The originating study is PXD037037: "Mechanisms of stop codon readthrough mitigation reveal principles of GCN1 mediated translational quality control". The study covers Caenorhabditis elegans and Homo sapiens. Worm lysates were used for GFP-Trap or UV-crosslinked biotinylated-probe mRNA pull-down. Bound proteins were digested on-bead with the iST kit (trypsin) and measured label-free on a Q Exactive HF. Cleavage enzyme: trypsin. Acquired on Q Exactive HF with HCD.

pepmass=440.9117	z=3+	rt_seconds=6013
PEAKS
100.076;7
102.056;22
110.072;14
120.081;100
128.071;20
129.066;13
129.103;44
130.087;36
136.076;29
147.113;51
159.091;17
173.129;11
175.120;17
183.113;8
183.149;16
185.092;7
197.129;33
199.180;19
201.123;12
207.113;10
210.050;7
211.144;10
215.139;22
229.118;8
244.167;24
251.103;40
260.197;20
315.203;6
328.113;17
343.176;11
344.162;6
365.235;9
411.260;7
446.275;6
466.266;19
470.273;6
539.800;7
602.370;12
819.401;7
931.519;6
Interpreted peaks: 147.113 = y1 +K, 260.197 = y2 +L, 365.235 = y6(2+), 931.519 = y8 +SD, 466.266 = y8(2+), 539.800 = y9(2+) +F, 819.401 = b7, 129.103 = y1-H2O, 130.087 = y1-NH3, 102.056 = a1, 215.139 = a2, 470.273 = int. ARLE, 120.081 = imm(F)
Proposed sequence: EIFSDARLELK (prob. 99%)
Modifications: none
Mass error: +3.6 ppm
Bond coverage: 6 of 10
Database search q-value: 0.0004
Neutral mass: 1319.713 Da